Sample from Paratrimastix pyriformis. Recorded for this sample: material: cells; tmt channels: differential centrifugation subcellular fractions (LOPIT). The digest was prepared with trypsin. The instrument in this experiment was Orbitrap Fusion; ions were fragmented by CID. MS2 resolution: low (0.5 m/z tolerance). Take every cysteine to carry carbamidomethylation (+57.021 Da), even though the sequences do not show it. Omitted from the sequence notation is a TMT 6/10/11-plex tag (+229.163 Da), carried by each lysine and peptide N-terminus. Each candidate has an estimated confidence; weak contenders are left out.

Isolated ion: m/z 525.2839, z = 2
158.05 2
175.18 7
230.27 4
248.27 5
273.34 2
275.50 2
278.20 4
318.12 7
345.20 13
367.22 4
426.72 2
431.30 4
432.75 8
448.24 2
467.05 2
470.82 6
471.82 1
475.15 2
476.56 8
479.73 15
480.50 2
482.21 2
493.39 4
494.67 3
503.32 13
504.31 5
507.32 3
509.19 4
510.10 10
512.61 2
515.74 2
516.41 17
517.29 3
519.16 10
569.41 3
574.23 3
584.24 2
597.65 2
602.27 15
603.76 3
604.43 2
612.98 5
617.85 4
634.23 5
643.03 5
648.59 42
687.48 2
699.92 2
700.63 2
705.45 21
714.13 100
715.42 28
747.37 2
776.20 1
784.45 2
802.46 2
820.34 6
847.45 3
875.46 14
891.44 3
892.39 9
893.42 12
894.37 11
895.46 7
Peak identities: 175.18 = y1; 448.24 = y3; 648.59 = y5; 705.45 = y6; 345.20 = b1; 503.32 = b3; 602.27 = b4; 715.42 = b5; 875.46 = b6; 318.12 = y2-NH3; 431.30 = y3-NH3; 847.45 = a6; 516.41 = parent-H2O++; 504.31 = b3 13C
Candidate: DGTVLCR - confident, 98%
Formula: C40[13C]4H77N12[15N]O14S
Calculated monoisotopic mass: 1048.5538 Da
Share of listed intensity explained: 39%
Bonds covered: 6 of 6
Protein match: Calponin-homology (CH) domain-containing protein (PAPYR_3767, A0ABQ8UPT1)
Residues: 63-69
Taxon: Paratrimastix pyriformis
Precursor neutral mass: 1048.553 Da